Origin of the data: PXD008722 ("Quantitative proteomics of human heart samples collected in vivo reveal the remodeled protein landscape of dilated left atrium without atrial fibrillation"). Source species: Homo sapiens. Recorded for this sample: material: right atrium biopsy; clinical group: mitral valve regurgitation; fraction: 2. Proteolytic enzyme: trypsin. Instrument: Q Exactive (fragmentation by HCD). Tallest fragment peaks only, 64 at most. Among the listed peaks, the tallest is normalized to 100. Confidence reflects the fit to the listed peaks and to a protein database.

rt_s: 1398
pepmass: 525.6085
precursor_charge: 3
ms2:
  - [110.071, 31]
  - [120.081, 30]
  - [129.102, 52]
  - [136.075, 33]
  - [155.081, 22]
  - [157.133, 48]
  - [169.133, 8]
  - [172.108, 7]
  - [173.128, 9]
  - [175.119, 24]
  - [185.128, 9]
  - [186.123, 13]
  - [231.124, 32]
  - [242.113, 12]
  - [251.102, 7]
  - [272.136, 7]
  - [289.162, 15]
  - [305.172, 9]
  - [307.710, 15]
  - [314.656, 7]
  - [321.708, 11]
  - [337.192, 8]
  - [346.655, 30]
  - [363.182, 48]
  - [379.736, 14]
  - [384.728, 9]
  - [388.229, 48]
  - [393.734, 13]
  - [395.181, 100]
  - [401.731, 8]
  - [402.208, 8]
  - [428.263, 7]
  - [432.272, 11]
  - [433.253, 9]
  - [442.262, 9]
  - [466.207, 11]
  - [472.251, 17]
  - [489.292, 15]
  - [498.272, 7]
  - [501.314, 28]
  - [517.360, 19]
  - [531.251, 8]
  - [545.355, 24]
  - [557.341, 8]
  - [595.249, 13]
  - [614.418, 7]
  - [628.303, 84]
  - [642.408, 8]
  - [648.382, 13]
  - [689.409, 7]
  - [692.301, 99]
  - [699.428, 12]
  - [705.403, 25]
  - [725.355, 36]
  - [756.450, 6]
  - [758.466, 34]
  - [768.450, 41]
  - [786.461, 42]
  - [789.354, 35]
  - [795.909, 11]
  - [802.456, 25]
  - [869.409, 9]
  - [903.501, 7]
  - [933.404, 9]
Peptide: RFKIPGSPPESM[+15.9949]GR
Confidence: near certain, 99%
PTMs: oxidation on M12
Chemical formula: C68H111N21O20S
Theoretical neutral mass: 1573.8035 Da
Precursor mass error: +0.1 ppm
Matched intensity: 58%
Backbone bonds with an ion: 9 of 13
Organism: Homo sapiens
Neutral mass: 1573.804 Da
Residues the ladder does not order: R1-K3, S11-G13
Matched peaks: 120.081 -> imm. F, 175.119 -> y(1), 242.113 -> internal PGS, 314.656 -> y(6)-CH4SO^2, 321.708 -> b(5)^2, 346.655 -> y(6)^2, 363.182 -> y(7)-CH4SO^2, 384.728 -> b(7)-H2O^2, 393.734 -> b(7)^2, 395.181 -> y(7)^2, 402.208 -> y(4)-CH4SO, 432.272 -> b(3), 433.253 -> b(8)-H2O^2, 442.262 -> b(8)^2, 466.207 -> y(4), 517.360 -> a(4), 531.251 -> y(5)-CH4SO, 545.355 -> b(4), 595.249 -> y(5), 628.303 -> y(6)-CH4SO, 642.408 -> b(5), 692.301 -> y(6), 699.428 -> b(6), 725.355 -> y(7)-CH4SO, 758.466 -> a(7), 768.450 -> b(7)-H2O, 786.461 -> b(7), 789.354 -> y(7), 869.409 -> y(9)-CH4SO, 933.404 -> y(9)
Apparently also in the isolation window: ALGKHPVSC[+57.0215]KDTPGFIVNR/4 at m/z 524.78, with 185.128 -> b(2), 289.162 -> y(2), 388.229 -> y(3), 501.314 -> y(4), 648.382 -> y(5), 705.403 -> y(6), 802.456 -> y(7), 903.501 -> y(8)